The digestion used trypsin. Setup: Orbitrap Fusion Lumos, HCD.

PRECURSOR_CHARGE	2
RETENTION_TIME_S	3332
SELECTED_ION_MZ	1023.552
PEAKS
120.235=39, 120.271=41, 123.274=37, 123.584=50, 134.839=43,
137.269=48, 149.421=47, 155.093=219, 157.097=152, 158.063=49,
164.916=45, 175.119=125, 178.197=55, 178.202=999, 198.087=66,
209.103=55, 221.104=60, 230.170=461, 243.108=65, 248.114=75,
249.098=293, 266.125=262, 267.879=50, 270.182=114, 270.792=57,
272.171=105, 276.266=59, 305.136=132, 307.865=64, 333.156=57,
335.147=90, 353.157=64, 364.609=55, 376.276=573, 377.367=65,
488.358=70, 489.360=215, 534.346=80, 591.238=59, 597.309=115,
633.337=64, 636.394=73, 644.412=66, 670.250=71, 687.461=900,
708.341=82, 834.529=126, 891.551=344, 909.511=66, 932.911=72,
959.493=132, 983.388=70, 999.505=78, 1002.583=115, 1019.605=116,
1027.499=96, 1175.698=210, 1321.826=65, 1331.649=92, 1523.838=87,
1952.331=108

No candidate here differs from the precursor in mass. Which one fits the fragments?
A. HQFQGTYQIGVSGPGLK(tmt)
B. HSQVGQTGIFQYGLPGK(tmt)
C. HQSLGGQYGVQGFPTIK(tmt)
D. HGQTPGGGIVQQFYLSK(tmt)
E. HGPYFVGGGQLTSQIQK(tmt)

Chosen: C (HQSLGGQYGVQGFPTIK(tmt)). Compare the matched b and y ions: 3 for A, 2 for B, 12 for C, 1 for D and 1 for E.

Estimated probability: 99%
Explained peaks: y4 687.461, y1 376.276, intact tag 230.170, y6 891.551, b2-NH3 249.098, b2 266.125, y2 489.360, y9 1175.698, int GV 157.097, y5 834.529, y7 1019.605, y7-NH3 1002.583, b10 1027.499, b3-H2O 335.147, y12 1523.838, b7 708.341, a10 999.505, b2-H2O 248.114, int GGQ 243.108, b3 353.157, int QGF 333.156